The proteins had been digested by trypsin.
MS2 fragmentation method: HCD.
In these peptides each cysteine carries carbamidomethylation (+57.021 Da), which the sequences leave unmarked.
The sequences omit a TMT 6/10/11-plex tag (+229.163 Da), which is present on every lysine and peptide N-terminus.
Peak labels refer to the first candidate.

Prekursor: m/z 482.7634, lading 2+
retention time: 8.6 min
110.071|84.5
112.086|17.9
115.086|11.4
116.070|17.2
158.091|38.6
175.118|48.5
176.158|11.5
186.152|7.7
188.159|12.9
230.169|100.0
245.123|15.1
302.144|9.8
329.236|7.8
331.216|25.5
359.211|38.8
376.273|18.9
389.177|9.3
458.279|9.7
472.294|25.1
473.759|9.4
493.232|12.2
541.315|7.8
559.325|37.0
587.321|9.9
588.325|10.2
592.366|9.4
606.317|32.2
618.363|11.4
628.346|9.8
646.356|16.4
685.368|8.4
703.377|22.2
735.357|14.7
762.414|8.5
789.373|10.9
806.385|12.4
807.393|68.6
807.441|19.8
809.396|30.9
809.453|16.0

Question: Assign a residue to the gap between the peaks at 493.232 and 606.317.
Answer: Subtraction gives 113.085, which matches the residue mass of leucine or isoleucine (L/I) (113.084).

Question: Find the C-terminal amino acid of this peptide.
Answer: Residue: arginine (R).

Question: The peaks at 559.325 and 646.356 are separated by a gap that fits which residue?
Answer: Spacing 87.031 -> serine (S), residue mass 87.032.

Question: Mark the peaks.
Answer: y1 = 175.12, y5 = 493.23, y6 = 606.32, b1 = 359.21, b2 = 472.29, b3 = 559.33, b4 = 646.36, b5 = 703.38, y1-NH3 = 158.09, y2-NH3 = 245.12, y3-NH3 = 302.14, y4-NH3 = 389.18, b3-H2O = 541.32, b4-H2O = 628.35, b5-H2O = 685.37, a1 = 331.22, a4 = 618.36, parent-H2O++ = 473.76, immonium R-NH3 = 112.09, whole tag = 230.17

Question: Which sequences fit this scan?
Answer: ELSSGSR [0.99]

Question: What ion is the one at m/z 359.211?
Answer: m/z 359.211 is identified as b1, representing the first residue (E), charge 1+.

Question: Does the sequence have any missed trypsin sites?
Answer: None.

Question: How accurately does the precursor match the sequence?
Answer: Theory gives m/z 482.7667; the error is then -6.8 ppm.

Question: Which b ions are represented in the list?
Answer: b1, b2, b3, b4 and b5.